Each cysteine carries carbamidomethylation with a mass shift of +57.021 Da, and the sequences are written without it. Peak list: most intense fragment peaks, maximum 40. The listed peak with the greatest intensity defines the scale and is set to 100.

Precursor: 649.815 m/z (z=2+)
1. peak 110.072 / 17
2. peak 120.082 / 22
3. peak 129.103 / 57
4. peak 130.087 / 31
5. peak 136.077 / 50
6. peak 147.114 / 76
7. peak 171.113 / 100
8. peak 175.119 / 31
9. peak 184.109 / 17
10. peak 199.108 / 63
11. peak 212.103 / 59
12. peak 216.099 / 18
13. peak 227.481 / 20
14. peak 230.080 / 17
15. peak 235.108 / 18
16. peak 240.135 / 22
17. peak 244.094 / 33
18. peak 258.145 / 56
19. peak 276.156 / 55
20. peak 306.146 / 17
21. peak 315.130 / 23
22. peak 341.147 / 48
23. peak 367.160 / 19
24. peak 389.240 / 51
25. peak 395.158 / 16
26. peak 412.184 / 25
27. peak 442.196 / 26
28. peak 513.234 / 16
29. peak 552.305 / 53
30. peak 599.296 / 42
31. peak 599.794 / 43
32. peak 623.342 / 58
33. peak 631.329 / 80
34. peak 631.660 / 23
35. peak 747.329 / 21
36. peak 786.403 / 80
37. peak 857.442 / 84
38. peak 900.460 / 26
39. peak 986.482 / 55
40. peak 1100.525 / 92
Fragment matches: {"y1": 147.11, "y2": 276.16, "y3": 389.24, "y4": 552.31, "y5": 623.34, "y6": 786.40, "y7": 857.44, "y8": 986.48, "y9": 1100.53, "y10^2": 599.30, "b2": 199.11, "b4": 442.20, "b5": 513.23, "b7": 747.33, "y1-H2O": 129.10, "y1-NH3": 130.09, "y2-H2O": 258.15, "a2": 171.11, "internal-PN-CO": 184.11, "internal-PN": 212.10, "internal-NE-CO": 216.10, "internal-AY": 235.11, "internal-NE": 244.09, "internal-AYA": 306.15, "internal-NEA": 315.13, "internal-PNE": 341.15, "internal-PNEA": 412.18, "imm(Y)": 136.08, "y10^2 isotope": 599.79}
Call: TPNEAYAYLEK, 0.99
Modifications: none
Theoretical neutral mass: 1297.6190 Da
Bonds covered: 10 of 10
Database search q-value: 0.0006
Precursor neutral mass: 1297.615 Da
Residues the ladder does not order: none

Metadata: The proteins were cleaved with trypsin. Acquisition details: instrument Q Exactive HF, fragmentation HCD.